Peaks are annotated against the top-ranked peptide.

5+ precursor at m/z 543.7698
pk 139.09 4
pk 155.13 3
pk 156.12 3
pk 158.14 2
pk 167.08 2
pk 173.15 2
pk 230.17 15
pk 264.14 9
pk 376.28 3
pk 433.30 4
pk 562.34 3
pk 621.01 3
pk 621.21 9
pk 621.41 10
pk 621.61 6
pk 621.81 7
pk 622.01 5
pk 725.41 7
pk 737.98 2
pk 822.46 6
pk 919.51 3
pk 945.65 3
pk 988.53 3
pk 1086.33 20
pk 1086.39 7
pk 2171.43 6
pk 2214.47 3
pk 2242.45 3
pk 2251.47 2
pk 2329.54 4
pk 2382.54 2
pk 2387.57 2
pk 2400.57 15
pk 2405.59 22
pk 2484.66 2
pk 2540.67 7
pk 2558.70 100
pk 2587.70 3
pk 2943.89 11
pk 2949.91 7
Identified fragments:
230.17  cleaved tag
376.28  y1
First choice: (tmt)-AAK(tmt)PK(tmt)SGK(tmt)PK(tmt)VTK(tmt), probability 60%

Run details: Taxon: Homo sapiens. Proteins were proteolysed with trypsin. Instrument of acquisition: Q Exactive HF-X. The software merged each recognised isotope cluster into one peak at charge 1.